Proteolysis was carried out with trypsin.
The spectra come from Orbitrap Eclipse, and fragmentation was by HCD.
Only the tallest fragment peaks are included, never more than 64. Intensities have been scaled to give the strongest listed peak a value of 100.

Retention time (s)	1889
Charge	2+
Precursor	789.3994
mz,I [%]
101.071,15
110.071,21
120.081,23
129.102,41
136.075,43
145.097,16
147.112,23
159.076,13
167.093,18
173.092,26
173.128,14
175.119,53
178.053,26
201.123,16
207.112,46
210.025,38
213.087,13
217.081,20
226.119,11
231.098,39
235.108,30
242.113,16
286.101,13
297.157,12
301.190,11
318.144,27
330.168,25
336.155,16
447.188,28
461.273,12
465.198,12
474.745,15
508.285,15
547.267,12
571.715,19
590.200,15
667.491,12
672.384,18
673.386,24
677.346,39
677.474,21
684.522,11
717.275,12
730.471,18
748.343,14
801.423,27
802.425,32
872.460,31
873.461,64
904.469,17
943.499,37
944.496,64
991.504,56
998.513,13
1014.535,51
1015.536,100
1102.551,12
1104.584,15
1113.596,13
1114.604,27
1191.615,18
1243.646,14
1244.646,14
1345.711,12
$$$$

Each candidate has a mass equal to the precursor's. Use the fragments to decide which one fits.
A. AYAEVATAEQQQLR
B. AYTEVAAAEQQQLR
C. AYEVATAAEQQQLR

AYTEVAAAEQQQLR (B). The b and y ion matches total 5 for A, 10 for B and 6 for C.

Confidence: high, 99%
Peak identities:
* 175.12 = y_1+
* 1014.54 = y_9+
* 207.11 = a_2+
* 136.08 = immonium Y
* 943.50 = y_8+
* 872.46 = y_7+
* 235.11 = b_2+
* 447.19 = b_4-H2O+
* 318.14 = b_3-H2O+
* 801.42 = y_6+
* 330.17 = TEV internal
* 672.38 = y_5+
* 336.16 = b_3+
* 101.07 = immonium Q
* 1113.60 = y_10+
* 465.20 = b_4+
Looks chimeric with: TASESISNLSEAGSVK, 2+, precursor 790.39. Ions: y_1+ 147.11, b_2+ 173.09, y_5+ 461.27, y_7+ 677.35, y_9+ 904.47, y_10+ 991.50, y_11+ 1104.58